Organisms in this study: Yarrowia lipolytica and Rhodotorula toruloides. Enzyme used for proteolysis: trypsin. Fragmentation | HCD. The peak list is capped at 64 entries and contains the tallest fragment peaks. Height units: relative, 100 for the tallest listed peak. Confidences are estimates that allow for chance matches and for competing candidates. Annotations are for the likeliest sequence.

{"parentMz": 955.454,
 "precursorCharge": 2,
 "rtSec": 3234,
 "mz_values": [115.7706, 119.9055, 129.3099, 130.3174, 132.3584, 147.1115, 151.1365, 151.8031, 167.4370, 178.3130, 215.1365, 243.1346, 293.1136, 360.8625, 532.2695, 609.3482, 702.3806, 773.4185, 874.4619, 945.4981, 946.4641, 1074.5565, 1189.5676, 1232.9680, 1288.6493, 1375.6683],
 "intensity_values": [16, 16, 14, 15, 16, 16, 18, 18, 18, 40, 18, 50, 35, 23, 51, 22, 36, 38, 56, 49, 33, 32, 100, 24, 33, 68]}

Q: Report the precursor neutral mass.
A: It comes to 1908.893 Da, via (m/z − 1.00728) × 2.

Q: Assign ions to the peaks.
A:
147.11,y1 +K
532.27,y5
702.38,y7 +AV
773.42,y8 +A
874.46,y9 +T
945.50,y10 +A
1074.56,y11 +E
1189.57,y12 +D
1288.65,y13 +V
1375.67,y14 +S
243.13,b2 +IE
215.14,a2
946.46,p-H2O++
293.11,int(EY)

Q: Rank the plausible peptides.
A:
#1 IEYESVDEATAAVEAGQK: 99%